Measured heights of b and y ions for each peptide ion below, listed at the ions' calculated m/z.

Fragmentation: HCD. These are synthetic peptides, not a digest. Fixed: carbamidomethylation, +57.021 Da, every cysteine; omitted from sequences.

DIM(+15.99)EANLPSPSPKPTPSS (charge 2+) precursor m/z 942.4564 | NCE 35
193.082 2 y(2)
229.118 13 b(2)
290.135 43 y(3)
376.154 41 b(3)
391.182 3 y(4)
488.235 20 y(5)
505.196 29 b(4)
576.233 22 b(5)
616.330 5 y(6)
690.276 17 b(6)
713.383 38 y(7)
800.415 5 y(8)
803.360 30 b(7)
897.468 37 y(9)
984.500 11 y(10)
1081.552 100 y(11)
1194.636 12 y(12)
1308.679 10 y(13)
1379.717 5 y(14)
1508.759 2 y(15)

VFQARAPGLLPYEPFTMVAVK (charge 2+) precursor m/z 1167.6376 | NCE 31
147.113 15 y(1)
246.181 17 y(2)
247.144 2 b(2)
317.218 23 y(3)
375.203 4 b(3)
416.287 12 y(4)
527.314 2 b(10)^2+
547.327 10 y(5)
575.840 4 b(11)^2+
602.341 10 b(5)
648.375 6 y(6)
657.372 2 b(12)^2+
673.378 15 b(6)
721.893 10 b(13)^2+
770.431 4 b(7)
892.496 21 y(8)
894.478 10 b(16)^2+
940.536 19 b(9)
959.998 4 b(17)^2+
1009.532 4 b(18)^2+
1021.539 2 y(9)
1045.051 8 b(19)^2+
1053.620 100 b(10)
1281.655 15 y(11)
1313.736 13 b(12)
1394.739 2 y(12)
1442.779 73 b(13)
1661.897 4 y(15)
1686.900 6 b(15)
1787.948 2 b(16)
1918.988 4 b(17)

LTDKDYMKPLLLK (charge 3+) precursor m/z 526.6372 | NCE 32
147.113 59 y(1)
187.144 44 y(3)^2+
215.139 27 b(2)
260.197 35 y(2)
292.213 28 y(5)^2+
330.166 3 b(3)
356.260 5 y(6)^2+
373.281 16 y(3)
421.780 1 y(7)^2+
458.261 4 b(4)
486.365 8 y(4)
498.247 2 b(8)^2+
503.312 14 y(8)^2+
546.773 4 b(9)^2+
560.825 9 y(9)^2+
573.288 18 b(5)
583.418 100 y(5)
603.315 8 b(10)^2+
624.873 34 y(10)^2+
659.857 11 b(11)^2+
682.386 49 y(11)^2+
711.513 21 y(6)
716.399 5 b(12)^2+
732.910 84 y(12)^2+
736.351 15 b(6)
842.553 11 y(7)
867.392 18 b(7)
995.487 6 b(8)
1005.617 10 y(8)
1092.539 2 b(9)
1120.643 12 y(9)
1205.623 5 b(10)
1318.708 4 b(11)

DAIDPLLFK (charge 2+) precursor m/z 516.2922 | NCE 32
147.113 5 y(1)
187.071 35 b(2)
294.181 20 y(2)
300.155 7 b(3)
309.205 12 y(5)^2+
407.265 15 y(3)
415.182 2 b(4)
520.349 4 y(4)
617.402 100 y(5)
732.429 51 y(6)
845.513 26 y(7)

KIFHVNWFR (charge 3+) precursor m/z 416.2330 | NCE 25
175.119 15 y(1)
242.186 2 b(2)
263.660 15 b(4)^2+
311.658 2 y(4)^2+
313.195 10 b(5)^2+
322.187 13 y(2)
361.193 15 y(5)^2+
370.216 11 b(6)^2+
389.255 1 b(3)
429.722 52 y(6)^2+
503.256 75 y(7)^2+
508.267 44 y(3)
526.314 47 b(4)
559.798 100 y(8)^2+
622.310 89 y(4)
625.382 2 b(5)
721.378 26 y(5)
739.425 2 b(6)
858.437 8 y(6)

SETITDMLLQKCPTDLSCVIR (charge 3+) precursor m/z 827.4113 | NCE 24
175.119 8 y(1)
217.082 46 b(2)
288.203 3 y(2)
318.130 42 b(3)
387.271 3 y(3)
431.214 12 b(4)
530.776 39 y(9)^2+
532.261 8 b(5)
547.302 7 y(4)
610.792 14 y(10)^2+
630.829 3 b(11)^2+
634.334 20 y(5)
647.288 6 b(6)
674.839 28 y(11)^2+
710.844 3 b(12)^2+
738.869 24 y(12)^2+
759.371 3 b(13)^2+
778.329 6 b(7)
795.411 40 y(13)^2+
809.894 2 b(14)^2+
851.953 25 y(14)^2+
862.445 18 y(7)
867.408 3 b(15)^2+
891.413 8 b(8)
917.473 24 y(15)^2+
923.950 2 b(16)^2+
963.493 9 y(8)
967.466 2 b(17)^2+
974.986 32 y(16)^2+
1004.497 6 b(9)
1025.510 100 y(17)^2+
1060.546 66 y(9)
1082.052 25 y(18)^2+
1132.576 55 y(19)^2+
1220.576 19 y(10)
1260.650 4 b(11)
1348.671 5 y(11)
1420.681 9 b(12)
1476.730 3 y(12)

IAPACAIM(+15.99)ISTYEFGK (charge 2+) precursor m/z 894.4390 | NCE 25
185.128 3 b(2)
204.134 5 y(2)
282.181 2 b(3)
351.203 6 y(3)
353.218 2 b(4)
480.245 3 y(4)
513.249 6 b(5)
584.286 4 b(6)
643.309 2 y(5)
697.370 2 b(7)
718.333 4 y(12)^2+
744.356 2 y(6)
802.378 100 y(14)^2+
831.388 10 y(7)
837.897 8 y(15)^2+
844.406 2 b(8)
944.472 6 y(8)
957.490 1 b(9)
1091.508 10 y(9)
1204.592 7 y(10)
1275.629 6 y(11)
1435.660 5 y(12)
1506.697 2 y(13)
1603.750 3 y(14)

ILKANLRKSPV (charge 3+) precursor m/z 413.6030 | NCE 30
118.086 2 y(1)
215.139 28 y(2)
227.175 6 b(2)
302.171 4 y(3)
407.251 2 y(7)^2+
430.266 1 y(4)
442.769 19 y(8)^2+
506.817 100 y(9)^2+
512.835 2 b(9)^2+
540.350 4 b(5)
563.359 66 y(10)^2+
586.367 1 y(5)
699.451 2 y(6)
813.494 8 y(7)
884.531 22 y(8)

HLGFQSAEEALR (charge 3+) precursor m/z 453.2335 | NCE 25
175.119 24 y(1)
251.150 8 b(2)
288.203 12 y(2)
292.153 14 b(5)^2+
308.172 4 b(3)
335.669 12 b(6)^2+
359.240 30 y(3)
455.240 28 b(4)
488.283 60 y(4)
535.749 8 b(10)^2+
583.299 26 b(5)
617.325 100 y(5)
670.331 24 b(6)
688.362 24 y(6)
741.368 12 b(7)
775.394 34 y(7)
870.410 4 b(8)

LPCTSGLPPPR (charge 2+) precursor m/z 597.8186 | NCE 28
175.119 3 y(1)
211.144 7 b(2)
272.172 2 y(2)
369.224 8 y(3)
371.175 7 b(3)
466.277 49 y(4)
472.222 5 b(4)
492.750 4 y(9)^2+
541.277 100 y(10)^2+
559.254 1 b(5)
579.361 4 y(5)
616.276 8 b(6)
636.383 11 y(6)
723.415 23 y(7)
729.360 10 b(7)
824.462 19 y(8)
826.413 1 b(8)
984.493 25 y(9)
1081.546 4 y(10)

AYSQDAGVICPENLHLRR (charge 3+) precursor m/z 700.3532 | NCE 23
235.108 21 b(2)
322.140 5 b(3)
450.198 1 b(4)
517.796 4 y(8)^2+
565.225 4 b(5)
597.812 8 y(9)^2+
636.262 3 b(6)
654.354 28 y(10)^2+
703.888 12 y(11)^2+
732.399 58 y(12)^2+
767.917 47 y(13)^2+
792.352 2 b(8)
825.431 71 y(14)^2+
889.460 23 y(15)^2+
932.976 100 y(16)^2+